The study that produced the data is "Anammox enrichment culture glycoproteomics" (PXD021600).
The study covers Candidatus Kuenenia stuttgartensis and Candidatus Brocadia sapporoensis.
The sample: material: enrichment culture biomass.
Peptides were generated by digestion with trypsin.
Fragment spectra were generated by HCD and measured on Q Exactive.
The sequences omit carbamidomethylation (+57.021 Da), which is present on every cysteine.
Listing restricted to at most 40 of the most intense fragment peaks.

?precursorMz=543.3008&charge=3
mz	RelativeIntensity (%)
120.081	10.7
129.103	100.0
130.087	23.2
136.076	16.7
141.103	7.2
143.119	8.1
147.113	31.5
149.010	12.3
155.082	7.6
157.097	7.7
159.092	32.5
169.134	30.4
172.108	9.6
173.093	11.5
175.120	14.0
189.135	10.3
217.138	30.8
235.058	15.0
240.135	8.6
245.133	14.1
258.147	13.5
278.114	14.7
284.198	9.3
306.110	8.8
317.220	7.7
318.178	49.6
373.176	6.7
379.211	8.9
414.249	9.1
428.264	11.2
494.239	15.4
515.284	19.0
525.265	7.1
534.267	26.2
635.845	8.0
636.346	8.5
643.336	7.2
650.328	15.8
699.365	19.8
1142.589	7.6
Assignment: LMLKGETSGHIQSVK
Reliability: 90%
PTMs: none
Protein: Histidine biosynthesis bifunctional protein HisIE (hisIE, Q1PZK9)
Organism: Kuenenia stuttgartiensis
Precursor neutral mass: 1626.881 Da
Fragment matches: 129.103 -> y1-H2O+; 130.087 -> y1-NH3+; 147.113 -> y1+; 217.138 -> a2+; 245.133 -> b2+; 635.845 -> y12++; 636.346 -> y12++ M+1; 1142.589 -> y11+